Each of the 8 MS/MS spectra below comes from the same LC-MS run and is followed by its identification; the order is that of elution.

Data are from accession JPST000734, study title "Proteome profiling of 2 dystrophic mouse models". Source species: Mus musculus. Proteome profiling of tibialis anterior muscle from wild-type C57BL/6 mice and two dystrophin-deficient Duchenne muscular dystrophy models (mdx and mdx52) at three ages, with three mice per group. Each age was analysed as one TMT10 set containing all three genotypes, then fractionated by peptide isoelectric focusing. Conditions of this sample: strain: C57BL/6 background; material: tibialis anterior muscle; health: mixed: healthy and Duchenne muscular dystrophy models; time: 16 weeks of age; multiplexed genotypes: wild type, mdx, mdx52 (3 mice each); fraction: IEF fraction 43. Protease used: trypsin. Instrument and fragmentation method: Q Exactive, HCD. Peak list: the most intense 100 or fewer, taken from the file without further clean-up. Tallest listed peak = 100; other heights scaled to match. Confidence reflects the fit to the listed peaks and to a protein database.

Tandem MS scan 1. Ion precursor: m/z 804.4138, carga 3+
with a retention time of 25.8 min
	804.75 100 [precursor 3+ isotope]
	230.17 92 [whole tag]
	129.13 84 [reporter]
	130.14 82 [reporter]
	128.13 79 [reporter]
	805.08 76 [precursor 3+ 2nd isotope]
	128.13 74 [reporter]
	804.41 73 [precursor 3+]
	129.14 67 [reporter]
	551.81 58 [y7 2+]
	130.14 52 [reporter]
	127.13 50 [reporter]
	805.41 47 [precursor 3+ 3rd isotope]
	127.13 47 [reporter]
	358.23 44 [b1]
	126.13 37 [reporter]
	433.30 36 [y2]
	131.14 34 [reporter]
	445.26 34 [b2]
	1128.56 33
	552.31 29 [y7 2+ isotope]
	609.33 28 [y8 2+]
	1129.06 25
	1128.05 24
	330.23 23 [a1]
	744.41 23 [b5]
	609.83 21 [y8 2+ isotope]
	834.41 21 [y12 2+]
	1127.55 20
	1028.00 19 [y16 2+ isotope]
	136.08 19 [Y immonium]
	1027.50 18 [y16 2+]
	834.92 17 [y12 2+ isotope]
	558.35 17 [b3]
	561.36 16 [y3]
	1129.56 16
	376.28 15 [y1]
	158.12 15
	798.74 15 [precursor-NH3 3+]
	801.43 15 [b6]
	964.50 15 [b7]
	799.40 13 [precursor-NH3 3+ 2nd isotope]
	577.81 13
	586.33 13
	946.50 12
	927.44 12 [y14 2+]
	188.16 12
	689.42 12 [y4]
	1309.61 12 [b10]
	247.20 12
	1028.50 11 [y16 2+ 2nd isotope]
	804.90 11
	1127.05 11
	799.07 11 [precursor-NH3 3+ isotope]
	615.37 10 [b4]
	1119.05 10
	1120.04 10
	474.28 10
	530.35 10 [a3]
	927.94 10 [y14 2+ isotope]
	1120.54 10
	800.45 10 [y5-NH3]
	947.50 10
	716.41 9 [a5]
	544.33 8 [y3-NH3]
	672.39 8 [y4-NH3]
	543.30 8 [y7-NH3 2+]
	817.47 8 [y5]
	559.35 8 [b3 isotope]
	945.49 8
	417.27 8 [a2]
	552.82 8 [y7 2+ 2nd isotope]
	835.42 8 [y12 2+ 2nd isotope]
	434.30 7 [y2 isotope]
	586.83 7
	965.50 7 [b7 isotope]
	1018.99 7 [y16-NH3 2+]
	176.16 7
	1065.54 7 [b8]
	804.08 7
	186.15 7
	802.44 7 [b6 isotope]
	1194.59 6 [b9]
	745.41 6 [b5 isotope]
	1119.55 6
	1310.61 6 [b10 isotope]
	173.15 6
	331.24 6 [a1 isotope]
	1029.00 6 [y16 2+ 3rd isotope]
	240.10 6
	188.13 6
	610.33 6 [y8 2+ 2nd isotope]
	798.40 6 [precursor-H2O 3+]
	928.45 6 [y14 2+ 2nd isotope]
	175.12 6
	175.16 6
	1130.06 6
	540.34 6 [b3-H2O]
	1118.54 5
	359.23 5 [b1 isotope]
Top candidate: [TMT6plex]-QSLGEGYTEDREQQQGK[TMT6plex]
ID confidence: confident, 99%
Formula: C95[13C]8H165N27[15N]2O37

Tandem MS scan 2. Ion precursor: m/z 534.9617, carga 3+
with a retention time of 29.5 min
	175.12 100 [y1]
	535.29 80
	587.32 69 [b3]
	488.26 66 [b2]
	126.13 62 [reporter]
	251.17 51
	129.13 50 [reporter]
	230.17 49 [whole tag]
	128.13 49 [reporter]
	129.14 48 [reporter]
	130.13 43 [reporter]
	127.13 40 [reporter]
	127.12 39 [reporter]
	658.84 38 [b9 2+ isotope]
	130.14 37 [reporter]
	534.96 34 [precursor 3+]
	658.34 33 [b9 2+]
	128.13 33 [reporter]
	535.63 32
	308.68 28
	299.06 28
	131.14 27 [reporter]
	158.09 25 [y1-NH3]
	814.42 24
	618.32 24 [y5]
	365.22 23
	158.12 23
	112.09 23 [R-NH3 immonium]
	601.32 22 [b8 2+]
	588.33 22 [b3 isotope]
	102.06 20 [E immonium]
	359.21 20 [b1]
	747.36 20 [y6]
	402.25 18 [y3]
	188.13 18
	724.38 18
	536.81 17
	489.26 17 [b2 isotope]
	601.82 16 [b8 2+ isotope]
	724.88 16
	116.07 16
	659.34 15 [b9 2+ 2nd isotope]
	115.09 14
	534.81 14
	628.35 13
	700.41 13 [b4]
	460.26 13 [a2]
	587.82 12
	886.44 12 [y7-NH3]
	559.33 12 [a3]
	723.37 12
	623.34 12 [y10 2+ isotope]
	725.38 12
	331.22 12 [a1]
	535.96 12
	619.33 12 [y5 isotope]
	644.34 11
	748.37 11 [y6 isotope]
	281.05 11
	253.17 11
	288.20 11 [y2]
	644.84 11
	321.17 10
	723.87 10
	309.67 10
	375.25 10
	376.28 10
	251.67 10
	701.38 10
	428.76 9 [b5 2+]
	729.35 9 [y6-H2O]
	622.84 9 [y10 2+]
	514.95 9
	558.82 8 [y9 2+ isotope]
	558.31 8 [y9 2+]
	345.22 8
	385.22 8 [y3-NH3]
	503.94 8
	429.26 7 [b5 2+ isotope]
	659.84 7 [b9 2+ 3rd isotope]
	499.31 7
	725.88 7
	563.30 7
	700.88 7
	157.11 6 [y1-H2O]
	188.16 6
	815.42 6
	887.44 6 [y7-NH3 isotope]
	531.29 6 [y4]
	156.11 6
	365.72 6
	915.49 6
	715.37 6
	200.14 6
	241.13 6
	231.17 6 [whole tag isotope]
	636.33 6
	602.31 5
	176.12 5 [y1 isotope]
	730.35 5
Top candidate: [TMT6plex]-EEVIRESENIR
ID confidence: confident, 99%
Formula: C64[13C]4H116N19[15N]O24

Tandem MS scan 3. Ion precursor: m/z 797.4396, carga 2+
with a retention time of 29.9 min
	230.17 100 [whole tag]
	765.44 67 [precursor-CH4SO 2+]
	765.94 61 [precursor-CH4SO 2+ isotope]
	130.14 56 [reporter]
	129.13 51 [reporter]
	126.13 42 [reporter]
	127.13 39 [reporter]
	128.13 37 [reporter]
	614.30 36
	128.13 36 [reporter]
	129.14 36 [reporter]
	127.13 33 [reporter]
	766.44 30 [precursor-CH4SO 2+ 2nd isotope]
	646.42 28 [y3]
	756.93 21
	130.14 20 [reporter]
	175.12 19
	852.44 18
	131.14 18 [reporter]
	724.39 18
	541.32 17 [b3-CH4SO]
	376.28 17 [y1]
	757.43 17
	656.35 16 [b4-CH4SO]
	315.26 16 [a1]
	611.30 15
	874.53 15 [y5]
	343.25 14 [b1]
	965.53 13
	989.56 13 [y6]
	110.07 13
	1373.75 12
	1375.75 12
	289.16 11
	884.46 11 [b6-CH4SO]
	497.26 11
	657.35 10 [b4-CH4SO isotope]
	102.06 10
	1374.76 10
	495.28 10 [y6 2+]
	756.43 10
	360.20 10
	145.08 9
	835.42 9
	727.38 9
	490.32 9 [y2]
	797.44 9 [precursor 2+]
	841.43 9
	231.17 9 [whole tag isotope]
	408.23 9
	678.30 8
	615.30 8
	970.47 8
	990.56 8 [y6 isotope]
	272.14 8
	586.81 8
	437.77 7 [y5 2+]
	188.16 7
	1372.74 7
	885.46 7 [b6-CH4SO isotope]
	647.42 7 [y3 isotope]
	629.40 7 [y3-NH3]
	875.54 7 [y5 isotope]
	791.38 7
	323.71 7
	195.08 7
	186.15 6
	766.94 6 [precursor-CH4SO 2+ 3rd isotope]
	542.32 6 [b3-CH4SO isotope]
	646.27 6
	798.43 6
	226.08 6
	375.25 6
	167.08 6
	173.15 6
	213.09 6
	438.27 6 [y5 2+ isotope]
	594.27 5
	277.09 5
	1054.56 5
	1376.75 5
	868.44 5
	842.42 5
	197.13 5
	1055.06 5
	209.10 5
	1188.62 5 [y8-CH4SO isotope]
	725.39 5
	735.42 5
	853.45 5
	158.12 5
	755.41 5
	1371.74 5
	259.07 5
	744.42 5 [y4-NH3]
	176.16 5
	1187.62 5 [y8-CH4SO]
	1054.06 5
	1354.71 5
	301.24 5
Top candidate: [TMT6plex]-LM[Oxidation]DDLDRNK[TMT6plex]
ID confidence: confident, 99%
Formula: C61[13C]8H118N16[15N]2O22S

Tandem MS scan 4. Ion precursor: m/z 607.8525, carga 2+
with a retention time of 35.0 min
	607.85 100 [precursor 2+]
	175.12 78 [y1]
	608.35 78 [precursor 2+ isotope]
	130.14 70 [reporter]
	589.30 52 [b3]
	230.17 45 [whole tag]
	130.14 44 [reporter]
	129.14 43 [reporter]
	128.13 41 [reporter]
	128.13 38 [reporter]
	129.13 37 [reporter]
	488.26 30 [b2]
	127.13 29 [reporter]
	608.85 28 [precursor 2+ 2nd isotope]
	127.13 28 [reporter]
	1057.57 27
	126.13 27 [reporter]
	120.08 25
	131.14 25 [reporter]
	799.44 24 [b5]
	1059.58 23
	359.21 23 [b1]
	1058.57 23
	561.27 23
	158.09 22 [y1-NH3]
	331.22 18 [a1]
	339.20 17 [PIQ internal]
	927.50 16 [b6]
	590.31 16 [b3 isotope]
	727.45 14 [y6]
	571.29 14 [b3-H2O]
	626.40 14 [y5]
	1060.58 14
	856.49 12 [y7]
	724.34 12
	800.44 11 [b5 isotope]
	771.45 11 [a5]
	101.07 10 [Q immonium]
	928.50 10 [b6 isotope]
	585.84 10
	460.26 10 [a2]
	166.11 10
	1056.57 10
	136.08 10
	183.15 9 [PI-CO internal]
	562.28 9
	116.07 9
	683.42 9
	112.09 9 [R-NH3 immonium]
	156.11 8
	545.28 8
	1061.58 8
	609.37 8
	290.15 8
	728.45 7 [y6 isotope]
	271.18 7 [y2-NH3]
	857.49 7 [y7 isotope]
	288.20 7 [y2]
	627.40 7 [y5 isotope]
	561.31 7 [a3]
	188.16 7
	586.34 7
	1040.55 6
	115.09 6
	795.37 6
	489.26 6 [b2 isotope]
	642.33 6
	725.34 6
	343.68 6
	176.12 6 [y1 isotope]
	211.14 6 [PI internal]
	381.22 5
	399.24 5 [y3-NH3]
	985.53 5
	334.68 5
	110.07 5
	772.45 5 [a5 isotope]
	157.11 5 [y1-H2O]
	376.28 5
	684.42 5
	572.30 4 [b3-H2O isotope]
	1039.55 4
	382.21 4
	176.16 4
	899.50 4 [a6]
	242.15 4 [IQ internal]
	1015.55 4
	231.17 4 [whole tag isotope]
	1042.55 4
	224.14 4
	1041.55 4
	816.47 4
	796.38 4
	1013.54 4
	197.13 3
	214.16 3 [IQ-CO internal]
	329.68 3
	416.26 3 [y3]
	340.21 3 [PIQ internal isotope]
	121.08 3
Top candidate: [TMT6plex]-EETPIQLR
ID confidence: confident, 99%
Formula: C50[13C]4H92N13[15N]O17

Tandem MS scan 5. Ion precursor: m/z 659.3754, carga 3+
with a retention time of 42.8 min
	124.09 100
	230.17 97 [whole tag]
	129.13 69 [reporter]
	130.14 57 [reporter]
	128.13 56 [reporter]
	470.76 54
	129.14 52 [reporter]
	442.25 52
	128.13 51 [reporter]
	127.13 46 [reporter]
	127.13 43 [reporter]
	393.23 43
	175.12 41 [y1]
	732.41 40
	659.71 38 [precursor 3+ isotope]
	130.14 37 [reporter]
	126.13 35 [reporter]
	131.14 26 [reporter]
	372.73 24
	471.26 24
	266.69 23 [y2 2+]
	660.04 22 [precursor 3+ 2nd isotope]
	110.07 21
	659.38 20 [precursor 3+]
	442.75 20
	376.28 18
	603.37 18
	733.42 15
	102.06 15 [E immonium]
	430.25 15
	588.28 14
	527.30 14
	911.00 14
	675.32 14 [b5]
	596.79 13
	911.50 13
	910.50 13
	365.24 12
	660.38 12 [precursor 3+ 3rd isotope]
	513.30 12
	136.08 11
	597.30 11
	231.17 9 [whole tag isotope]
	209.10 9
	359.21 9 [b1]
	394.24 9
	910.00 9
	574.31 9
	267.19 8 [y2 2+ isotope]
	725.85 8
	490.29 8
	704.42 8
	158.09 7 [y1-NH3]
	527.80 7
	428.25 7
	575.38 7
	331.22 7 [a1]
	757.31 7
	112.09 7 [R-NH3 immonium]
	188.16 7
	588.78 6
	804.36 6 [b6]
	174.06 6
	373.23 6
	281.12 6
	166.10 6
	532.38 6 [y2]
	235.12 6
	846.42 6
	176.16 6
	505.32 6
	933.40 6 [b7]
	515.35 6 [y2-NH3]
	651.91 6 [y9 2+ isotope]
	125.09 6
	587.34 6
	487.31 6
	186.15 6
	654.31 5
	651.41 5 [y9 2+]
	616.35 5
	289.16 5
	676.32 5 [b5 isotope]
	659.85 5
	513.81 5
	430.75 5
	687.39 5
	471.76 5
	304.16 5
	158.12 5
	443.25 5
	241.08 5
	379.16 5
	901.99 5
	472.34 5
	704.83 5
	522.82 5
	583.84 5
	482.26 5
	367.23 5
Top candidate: [TMT6plex]-EGSGDEETLALLK[TMT6plex]R
ID confidence: fairly confident, 90%
Formula: C79[13C]8H148N20[15N]2O29

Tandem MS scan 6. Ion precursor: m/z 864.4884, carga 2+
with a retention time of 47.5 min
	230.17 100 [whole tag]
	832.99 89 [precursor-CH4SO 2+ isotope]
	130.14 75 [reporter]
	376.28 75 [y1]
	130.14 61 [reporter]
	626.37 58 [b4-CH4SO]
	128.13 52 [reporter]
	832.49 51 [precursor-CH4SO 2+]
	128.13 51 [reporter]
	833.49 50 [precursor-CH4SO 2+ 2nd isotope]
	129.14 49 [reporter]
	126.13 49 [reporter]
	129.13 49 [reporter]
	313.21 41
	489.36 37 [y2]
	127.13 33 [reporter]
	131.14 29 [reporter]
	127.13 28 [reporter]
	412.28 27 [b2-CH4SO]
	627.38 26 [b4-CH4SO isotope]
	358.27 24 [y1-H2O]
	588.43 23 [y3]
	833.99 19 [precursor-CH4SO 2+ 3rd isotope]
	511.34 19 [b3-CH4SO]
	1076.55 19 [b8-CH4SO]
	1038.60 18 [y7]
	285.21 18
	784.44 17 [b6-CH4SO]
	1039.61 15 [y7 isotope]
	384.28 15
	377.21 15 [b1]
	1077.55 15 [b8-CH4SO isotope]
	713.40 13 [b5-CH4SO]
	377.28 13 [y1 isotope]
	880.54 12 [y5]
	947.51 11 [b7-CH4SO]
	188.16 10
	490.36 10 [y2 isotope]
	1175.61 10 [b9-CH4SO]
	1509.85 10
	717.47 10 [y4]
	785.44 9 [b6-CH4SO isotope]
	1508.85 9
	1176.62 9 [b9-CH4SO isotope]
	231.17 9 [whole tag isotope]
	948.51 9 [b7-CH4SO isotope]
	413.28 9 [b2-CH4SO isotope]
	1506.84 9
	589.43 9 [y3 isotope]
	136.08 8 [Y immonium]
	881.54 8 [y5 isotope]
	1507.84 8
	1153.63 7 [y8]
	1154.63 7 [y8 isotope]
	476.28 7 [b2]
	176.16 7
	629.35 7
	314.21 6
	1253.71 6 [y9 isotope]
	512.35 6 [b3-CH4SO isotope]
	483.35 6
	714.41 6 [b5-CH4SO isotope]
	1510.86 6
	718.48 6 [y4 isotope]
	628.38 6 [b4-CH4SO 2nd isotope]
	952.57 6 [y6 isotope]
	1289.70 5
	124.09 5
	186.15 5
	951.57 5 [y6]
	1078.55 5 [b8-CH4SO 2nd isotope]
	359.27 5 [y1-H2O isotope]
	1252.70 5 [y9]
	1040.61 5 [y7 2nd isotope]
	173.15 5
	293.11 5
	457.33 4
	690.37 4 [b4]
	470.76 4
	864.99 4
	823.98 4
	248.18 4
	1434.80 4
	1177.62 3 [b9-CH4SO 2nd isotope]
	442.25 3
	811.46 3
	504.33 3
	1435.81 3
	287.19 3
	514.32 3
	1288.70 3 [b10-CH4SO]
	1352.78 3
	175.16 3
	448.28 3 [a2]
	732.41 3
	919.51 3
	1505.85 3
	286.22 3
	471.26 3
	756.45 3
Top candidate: [TMT6plex]-M[Oxidation]VVDSAYEVIK[TMT6plex]
ID confidence: confident, 99%
Formula: C72[13C]8H132N14[15N]2O23S

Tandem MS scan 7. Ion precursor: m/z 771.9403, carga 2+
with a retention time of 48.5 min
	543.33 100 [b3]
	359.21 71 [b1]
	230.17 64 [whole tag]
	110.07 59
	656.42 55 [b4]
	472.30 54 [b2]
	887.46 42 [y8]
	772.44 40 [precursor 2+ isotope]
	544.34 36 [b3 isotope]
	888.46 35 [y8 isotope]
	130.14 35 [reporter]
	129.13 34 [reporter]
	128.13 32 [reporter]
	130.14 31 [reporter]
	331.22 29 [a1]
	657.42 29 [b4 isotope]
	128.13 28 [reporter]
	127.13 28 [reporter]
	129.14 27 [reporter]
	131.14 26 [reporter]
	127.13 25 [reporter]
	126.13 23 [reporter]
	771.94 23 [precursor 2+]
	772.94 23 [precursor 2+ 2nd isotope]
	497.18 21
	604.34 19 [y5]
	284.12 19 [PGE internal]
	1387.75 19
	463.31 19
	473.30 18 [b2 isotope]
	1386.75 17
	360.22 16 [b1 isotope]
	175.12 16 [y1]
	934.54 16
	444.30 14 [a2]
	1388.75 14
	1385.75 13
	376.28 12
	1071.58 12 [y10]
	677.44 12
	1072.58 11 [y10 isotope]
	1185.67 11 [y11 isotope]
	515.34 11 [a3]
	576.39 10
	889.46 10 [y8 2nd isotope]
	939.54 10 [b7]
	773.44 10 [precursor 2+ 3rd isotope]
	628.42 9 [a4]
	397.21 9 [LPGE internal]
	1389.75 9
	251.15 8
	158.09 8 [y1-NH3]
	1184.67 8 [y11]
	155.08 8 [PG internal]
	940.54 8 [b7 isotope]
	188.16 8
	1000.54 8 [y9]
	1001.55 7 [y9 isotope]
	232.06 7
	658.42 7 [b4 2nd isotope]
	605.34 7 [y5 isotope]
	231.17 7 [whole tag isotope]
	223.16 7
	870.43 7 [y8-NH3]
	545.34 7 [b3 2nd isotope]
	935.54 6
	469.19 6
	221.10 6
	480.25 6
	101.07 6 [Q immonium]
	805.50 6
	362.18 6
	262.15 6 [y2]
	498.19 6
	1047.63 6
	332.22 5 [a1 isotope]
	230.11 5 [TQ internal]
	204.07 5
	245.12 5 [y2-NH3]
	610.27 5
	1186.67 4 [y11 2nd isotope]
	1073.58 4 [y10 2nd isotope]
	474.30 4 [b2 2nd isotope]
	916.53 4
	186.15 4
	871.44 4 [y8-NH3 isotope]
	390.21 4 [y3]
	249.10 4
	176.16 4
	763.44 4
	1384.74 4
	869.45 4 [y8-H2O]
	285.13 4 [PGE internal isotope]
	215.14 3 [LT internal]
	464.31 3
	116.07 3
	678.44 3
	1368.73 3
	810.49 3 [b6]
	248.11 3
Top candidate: [TMT6plex]-ELALPGELTQSR
ID confidence: confident, 99%
Formula: C64[13C]4H116N17[15N]O22

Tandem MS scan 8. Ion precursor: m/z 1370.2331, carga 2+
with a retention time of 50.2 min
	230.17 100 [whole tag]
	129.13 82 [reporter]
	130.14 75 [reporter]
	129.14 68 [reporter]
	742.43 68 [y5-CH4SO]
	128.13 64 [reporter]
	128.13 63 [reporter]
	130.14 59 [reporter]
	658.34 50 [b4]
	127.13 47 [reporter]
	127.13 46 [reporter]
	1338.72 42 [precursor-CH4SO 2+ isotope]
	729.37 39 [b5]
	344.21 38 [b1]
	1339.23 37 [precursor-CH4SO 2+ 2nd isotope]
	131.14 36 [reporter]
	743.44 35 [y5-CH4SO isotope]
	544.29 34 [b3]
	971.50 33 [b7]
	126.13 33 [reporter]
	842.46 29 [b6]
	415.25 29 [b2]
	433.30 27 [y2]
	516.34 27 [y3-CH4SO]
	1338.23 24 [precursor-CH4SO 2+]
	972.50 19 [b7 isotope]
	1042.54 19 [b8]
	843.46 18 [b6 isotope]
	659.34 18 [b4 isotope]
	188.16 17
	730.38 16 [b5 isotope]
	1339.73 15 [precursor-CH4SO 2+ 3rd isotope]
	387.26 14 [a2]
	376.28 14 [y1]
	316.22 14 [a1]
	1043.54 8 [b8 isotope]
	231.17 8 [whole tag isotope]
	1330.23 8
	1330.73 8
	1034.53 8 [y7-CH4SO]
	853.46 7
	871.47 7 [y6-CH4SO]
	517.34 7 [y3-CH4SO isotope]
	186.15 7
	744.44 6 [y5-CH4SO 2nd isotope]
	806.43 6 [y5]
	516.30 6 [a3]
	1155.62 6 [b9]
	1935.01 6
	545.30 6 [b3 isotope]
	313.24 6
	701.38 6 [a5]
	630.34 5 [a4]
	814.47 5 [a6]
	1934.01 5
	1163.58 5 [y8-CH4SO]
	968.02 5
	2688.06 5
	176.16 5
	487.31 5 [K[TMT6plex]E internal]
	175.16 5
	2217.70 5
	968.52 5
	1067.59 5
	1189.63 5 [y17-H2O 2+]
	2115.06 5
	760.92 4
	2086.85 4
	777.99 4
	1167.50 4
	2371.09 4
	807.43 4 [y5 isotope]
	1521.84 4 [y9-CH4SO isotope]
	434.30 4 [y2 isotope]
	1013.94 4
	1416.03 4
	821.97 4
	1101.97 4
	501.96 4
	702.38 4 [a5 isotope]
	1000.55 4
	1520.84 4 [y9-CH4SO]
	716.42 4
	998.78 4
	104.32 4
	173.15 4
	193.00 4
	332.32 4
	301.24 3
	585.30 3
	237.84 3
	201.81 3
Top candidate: [TMT6plex]-NAENAIEALK[TMT6plex]EYEPEM[Oxidation]GK[TMT6plex]
ID confidence: confident, 99%
Formula: C111[13C]12H198N25[15N]3O39S